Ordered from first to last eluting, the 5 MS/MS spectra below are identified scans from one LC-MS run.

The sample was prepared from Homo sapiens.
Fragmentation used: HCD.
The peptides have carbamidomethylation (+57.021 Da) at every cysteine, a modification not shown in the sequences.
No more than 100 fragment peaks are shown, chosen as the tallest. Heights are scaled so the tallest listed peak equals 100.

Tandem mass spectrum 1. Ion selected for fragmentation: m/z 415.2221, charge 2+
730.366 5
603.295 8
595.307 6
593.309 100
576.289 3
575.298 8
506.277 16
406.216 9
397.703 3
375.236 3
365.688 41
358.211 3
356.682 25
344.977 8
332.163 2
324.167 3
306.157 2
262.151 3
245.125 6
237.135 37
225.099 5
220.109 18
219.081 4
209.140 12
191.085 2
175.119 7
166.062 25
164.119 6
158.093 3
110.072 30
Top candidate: VHSMISR
Estimated probability: 99%
Matched peaks: y1 175.119, y2 262.151, y3 375.236, y4 506.277, y5 593.309, y6 730.366, y6^2 365.688, b2 237.135, b3 324.167, y1-17 158.093, y2-17 245.125, y3-17 358.211, y5-18 575.298, y6-18^2 356.682, b3-18 306.157, a2 209.140, precursor-18^2 406.216, internal SM-28 191.085, internal SM 219.081, internal HS 225.099, internal SMI 332.163, immonium H 110.072

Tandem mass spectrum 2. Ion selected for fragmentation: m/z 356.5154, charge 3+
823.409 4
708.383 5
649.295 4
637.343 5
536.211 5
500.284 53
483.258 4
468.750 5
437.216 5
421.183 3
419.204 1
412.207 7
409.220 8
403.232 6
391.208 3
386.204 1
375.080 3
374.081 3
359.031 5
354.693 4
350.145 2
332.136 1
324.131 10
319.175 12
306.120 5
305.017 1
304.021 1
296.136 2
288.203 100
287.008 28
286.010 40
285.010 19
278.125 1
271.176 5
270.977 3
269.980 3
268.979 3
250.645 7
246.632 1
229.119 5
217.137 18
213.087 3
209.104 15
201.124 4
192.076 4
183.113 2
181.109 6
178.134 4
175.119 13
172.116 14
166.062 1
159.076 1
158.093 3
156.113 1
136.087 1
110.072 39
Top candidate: MLDAHPDIR
Estimated probability: 99%
Matched peaks: y1 175.119, y2 288.203, y3 403.232, y4 500.284, y4^2 250.645, y5 637.343, y5^2 319.175, y6 708.383, y6^2 354.693, y7 823.409, y7^2 412.207, y8^2 468.750, y1-17 158.093, y2-17 271.176, y3-17 386.204, y4-17 483.258, a2 217.137, internal AH-28 181.109, internal LD-28 201.124, internal AH 209.104, internal PD 213.087, internal LD 229.119, internal DAH 324.131, internal HPD 350.145, internal DAHP 421.183, internal LDAH 437.216, immonium H 110.072

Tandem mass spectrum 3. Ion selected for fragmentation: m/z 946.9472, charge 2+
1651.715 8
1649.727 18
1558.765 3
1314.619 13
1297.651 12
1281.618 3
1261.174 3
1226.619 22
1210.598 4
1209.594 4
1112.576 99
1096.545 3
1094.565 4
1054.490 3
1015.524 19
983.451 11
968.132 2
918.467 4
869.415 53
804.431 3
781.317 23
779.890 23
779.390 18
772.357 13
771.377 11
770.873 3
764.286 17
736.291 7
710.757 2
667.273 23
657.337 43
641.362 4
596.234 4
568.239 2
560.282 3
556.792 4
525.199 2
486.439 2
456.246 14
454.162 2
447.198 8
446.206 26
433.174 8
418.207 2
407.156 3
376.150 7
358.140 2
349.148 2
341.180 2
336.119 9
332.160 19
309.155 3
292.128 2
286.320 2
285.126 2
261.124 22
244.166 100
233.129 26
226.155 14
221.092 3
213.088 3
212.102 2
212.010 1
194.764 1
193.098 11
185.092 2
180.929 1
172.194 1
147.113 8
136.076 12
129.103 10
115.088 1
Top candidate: GYDPYANPPNYGKPDPK
Estimated probability: 99%
Matched peaks: y1 147.113, y2 244.166, y4 456.246, y6 641.362, y7 804.431, y8 918.467, y9 1015.524, y10 1112.576, y10^2 556.792, y11 1226.619, y12 1297.651, y14^2 779.390, b2 221.092, b3 336.119, b4 433.174, b5 596.234, b6 667.273, b7 781.317, b15 1649.727, y1-18 129.103, y2-18 226.155, y3-18 341.180, y10-18 1094.565, y11-17 1209.594, y14-17^2 770.873, b7-17 764.286, a2 193.098, a5 568.239, internal DP-28 185.092, internal NP 212.102, internal DP 213.088, internal PY-28 233.129, internal PY 261.124, internal NPP 309.155, internal PYA 332.160, internal YAN 349.148, internal YDP 376.150, internal PYAN 446.206, internal PNYGK 560.282, internal PPNYGK 657.337, immonium Y 136.076, y14^2 iso1 779.890, y11-17 iso1 1210.598

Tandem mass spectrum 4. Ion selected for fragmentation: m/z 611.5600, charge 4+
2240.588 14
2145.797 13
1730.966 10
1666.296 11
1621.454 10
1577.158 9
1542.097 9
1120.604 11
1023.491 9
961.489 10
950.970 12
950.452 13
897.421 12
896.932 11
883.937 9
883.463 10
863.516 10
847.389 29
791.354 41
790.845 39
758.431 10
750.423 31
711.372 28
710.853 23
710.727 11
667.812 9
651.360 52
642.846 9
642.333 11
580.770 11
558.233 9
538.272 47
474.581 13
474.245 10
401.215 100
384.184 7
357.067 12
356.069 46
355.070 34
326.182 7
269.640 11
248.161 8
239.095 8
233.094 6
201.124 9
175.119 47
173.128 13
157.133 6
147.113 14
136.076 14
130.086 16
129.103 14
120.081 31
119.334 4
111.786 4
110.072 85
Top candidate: [+43.0058]-GYKKCMLVHYEQLVLHPER
Estimated probability: 90%
Matched peaks: y1 175.119, y3 401.215, y4 538.272, y4^2 269.640, y5 651.360, y5^2 326.182, y6 750.423, y7 863.516, y9 1120.604, y10^2 642.333, y11^3 474.245, b14^2 896.932, y3-17 384.184, internal HYEQ 558.233, immonium H 110.072, immonium Y 136.076, y11^3 iso1 474.581

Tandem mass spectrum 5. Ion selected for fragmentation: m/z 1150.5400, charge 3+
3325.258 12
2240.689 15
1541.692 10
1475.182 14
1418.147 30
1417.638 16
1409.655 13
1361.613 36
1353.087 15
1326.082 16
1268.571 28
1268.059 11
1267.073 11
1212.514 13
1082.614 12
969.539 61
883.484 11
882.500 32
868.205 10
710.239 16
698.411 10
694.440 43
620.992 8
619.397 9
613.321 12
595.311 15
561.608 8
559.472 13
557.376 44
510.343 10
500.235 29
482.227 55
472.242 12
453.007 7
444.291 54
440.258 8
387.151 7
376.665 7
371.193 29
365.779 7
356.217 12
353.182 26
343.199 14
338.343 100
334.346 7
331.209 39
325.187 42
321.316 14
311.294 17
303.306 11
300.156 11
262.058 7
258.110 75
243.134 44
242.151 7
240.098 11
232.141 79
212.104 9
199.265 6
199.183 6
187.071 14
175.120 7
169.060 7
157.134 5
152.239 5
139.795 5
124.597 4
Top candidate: GALELLADLCENM[+15.9949]DNAADFCQLSGMHLLVGR
Estimated probability: 90%
Matched peaks: y1 175.120, y2 232.141, y3 331.209, y4 444.291, y5 557.376, y6 694.440, y8 882.500, y9 969.539, y10 1082.614, b3 242.151, b4 371.193, b4-18 353.182, a4 343.199, internal AAD 258.110, internal LAD 300.156, internal LEL 356.217